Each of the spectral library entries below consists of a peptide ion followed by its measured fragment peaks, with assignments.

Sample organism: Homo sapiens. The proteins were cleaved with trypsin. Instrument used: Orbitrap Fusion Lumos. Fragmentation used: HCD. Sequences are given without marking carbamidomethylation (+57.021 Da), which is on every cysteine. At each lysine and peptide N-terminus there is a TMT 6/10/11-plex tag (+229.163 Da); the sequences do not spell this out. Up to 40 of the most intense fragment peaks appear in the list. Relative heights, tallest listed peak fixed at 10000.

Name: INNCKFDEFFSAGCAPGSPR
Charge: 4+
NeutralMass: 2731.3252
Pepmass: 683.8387
(120.080,6147) imm(F)
(178.331,1951)
(230.170,3962) whole tag
(255.145,1196) y2-NH3
(257.142,2308) y5^2+
(376.276,4417)
(416.225,1509) y4
(475.344,2722)
(513.278,10000) y5
(521.992,1425)
(544.010,1132)
(544.819,3562) b5^2+
(584.315,2412) y6
(588.428,1144)
(667.863,1844)
(668.112,5981)
(668.362,5806)
(675.866,4221) b7^2+
(676.367,5151) b7^2+ iso1
(700.420,1842)
(740.387,6992) b8^2+
(740.888,7573) b8^2+ iso1
(744.345,1456) y7
(748.457,2386)
(799.927,1136)
(800.426,1765)
(801.367,3279) y8
(813.921,3733) b9^2+
(814.421,5718) b9^2+ iso1
(819.490,1256)
(838.773,2498)
(847.488,1793)
(873.422,1148)
(873.957,1367)
(887.456,1593) b10^2+
(887.957,2717) b10^2+ iso1
(921.968,1599) b11-H2O^2+
(922.467,2192) b11-NH3^2+
(931.476,2257)
(959.434,1270) y10
$$$$
Est. probability: 99%

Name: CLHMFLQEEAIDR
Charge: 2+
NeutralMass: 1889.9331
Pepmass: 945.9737
(111.783,618)
(152.374,786)
(175.118,2087) y1
(178.315,2727)
(178.334,10000)
(230.170,3677) whole tag
(235.686,813)
(273.120,939) y2-NH3
(338.464,1028)
(367.119,872)
(390.201,2618) b1
(459.729,916)
(474.265,1646) y4
(503.286,2440) b2
(640.343,2817) b3
(771.387,1493) b4
(817.517,953)
(918.446,1198) b5
(1388.661,2292) y11
$$$$
Est. probability: 99%

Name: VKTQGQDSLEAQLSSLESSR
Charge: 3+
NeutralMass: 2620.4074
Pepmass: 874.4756
(110.071,2383)
(175.119,1065) y1
(178.320,10000)
(178.340,4363)
(230.170,4194) whole tag
(266.125,1228)
(294.383,856)
(376.276,3052)
(382.377,989)
(458.301,1063) b4^2+
(532.366,2472)
(602.337,1017)
(608.360,5092) b7^2+
(642.868,1176) b8-H2O^2+
(645.447,1835)
(651.874,3886) b8^2+
(678.338,921) y6
(704.919,1140)
(708.418,2316) b9^2+
(761.452,1002)
(765.377,1896) y7
(772.936,4043) b10^2+
(799.943,1605) b11-NH3^2+
(808.456,1951) b11^2+
(858.485,1383)
(865.536,1138)
(868.476,2320) precursor-H2O^3+
(868.799,2369) precursor-NH3^3+
(872.589,1802)
(878.465,2191) y8
(943.611,2011)
(1006.513,1731) y9
(1056.710,1204)
(1077.549,2055) y10
(1103.437,976)
(1143.733,3075)
(1206.587,1774) y11
(1233.645,1249)
(1271.787,1298)
(1406.676,1039)
$$$$
Est. probability: 99%

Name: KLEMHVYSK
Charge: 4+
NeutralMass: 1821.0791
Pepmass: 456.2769
(110.071,5278) imm(H)
(136.075,1851) imm(Y)
(159.112,272)
(178.320,593)
(178.339,278)
(230.170,1732) whole tag
(235.144,545)
(294.218,270) b1^2+
(336.762,316)
(343.255,427)
(350.760,680) b2^2+
(351.896,239)
(357.226,1978)
(366.557,493) b5^3+
(376.276,1823) y1
(401.284,1421)
(414.291,374)
(414.781,856)
(415.282,10000) b3^2+
(462.305,307)
(463.308,5684) y2
(466.306,227)
(466.805,3293)
(480.301,698)
(480.802,9150) b4^2+
(513.359,427)
(527.338,270)
(534.831,250)
(535.334,5518)
(548.832,310)
(549.332,4651) b5^2+
(598.863,276) b6^2+
(599.372,585)
(608.364,237) y3-H2O
(625.371,269)
(626.372,6470) y3
(725.440,940) y4
(829.556,942) b3
(932.604,386) a4
(960.597,927) b4
$$$$
Est. probability: 99%

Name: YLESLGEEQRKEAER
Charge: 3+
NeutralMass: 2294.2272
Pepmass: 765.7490
(159.113,1095)
(175.118,3793) y1
(178.327,4966)
(230.169,4747) whole tag
(365.237,1093) a1
(375.200,1089) y3
(393.234,2373) b1
(564.818,1425) y7-NH3^2+
(573.334,1879) y7^2+
(635.357,2137) b3
(708.044,809)
(713.716,1706)
(714.049,4494)
(722.390,1125) b4
(733.910,1835)
(745.741,1492)
(746.071,4571)
(746.415,1535)
(751.406,890)
(752.079,1538)
(754.734,1379)
(760.075,5004) precursor-NH3^3+
(760.408,10000) precursor-NH3^3+ iso1
(830.938,1149) y12^2+
(895.477,800) y13^2+
(943.496,866) y14-NH3^2+
(952.010,1061) y14^2+
(952.506,1903) b12-NH3^2+
(992.510,1392)
(1021.531,1208) b7
(1034.043,1842)
(1040.045,777)
(1053.059,888)
(1053.528,811)
(1061.052,1517) b14^2+
(1061.556,4798)
(1069.551,1129)
(1070.057,4485)
(1070.564,7127)
(1150.577,862) b8
$$$$
Est. probability: 99%

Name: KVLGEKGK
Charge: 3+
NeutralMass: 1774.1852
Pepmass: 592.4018
(157.133,391)
(158.131,348)
(175.156,281)
(178.330,792)
(219.113,315)
(230.170,3135) whole tag
(329.754,286)
(333.201,282)
(376.276,369) y1
(395.782,619) y3^2+
(433.300,521) y2
(473.329,593)
(488.816,401) y5^2+
(545.357,344) y6^2+
(559.432,262) a1
(587.428,920) b1
(594.890,544) y7^2+
(686.499,506) b2
(709.471,512)
(730.977,443)
(731.977,466)
(773.520,1643) y3-NH3
(790.550,277) y3
(799.579,405) b3
(800.540,292)
(801.027,800)
(809.038,2530)
(809.539,8645)
(810.039,10000)
(932.581,264)
(976.618,513) y5
(985.645,438) b5
(1089.706,438) y6
(1188.773,357) y7
(1389.907,304)
(1458.942,428)
(1460.938,1811)
(1462.938,1133)
(1464.955,790)
(1466.951,767)
$$$$
Est. probability: 99%